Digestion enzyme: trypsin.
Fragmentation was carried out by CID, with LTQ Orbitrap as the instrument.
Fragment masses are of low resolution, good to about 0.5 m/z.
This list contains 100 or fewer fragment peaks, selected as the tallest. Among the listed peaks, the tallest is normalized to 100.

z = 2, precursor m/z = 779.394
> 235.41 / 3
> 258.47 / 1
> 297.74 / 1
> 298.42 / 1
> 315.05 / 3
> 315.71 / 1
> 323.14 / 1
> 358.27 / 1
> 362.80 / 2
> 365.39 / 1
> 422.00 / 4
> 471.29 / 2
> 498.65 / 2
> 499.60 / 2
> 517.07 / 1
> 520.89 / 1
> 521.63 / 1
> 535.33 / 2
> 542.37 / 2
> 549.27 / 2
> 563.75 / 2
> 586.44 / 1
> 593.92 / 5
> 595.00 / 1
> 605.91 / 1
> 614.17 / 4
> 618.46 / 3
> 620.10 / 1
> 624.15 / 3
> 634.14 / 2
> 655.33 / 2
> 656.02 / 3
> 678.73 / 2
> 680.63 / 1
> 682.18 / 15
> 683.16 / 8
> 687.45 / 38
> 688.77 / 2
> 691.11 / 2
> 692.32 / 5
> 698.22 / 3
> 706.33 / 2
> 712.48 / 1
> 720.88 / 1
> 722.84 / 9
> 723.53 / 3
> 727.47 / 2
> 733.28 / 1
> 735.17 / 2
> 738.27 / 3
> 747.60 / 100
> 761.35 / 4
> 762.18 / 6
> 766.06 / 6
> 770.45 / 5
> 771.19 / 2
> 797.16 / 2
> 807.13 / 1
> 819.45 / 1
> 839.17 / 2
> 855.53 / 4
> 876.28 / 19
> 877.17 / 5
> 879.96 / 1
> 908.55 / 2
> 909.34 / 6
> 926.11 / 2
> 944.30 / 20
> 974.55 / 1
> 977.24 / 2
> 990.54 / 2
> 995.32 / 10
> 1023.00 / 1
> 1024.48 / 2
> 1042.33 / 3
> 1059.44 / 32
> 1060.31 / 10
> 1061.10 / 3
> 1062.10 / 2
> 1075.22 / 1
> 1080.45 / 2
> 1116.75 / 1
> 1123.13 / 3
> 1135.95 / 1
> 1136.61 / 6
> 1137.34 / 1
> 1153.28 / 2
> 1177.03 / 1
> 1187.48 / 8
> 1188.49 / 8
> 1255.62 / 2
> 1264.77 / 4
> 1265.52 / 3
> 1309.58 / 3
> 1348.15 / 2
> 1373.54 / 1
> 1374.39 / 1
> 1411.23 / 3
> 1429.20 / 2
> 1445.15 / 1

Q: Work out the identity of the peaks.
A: 422.00 y4, 535.33 y5, 682.18 y6, 797.16 y7, 944.30 y8, 1059.44 y9, 1187.48 y10, 687.45 y11++, 722.84 y12++, 614.17 b5, 761.35 b6, 876.28 b7, 1136.61 b9, 1042.33 y9-NH3, 471.29 a4, 995.32 a8, 770.45 precursor-H2O++, 683.16 y6 M+1, 877.17 b7 M+1, 1060.31 y9 M+1

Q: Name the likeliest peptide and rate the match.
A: LAWKDFDFLGAM[Oxidation]K, 99%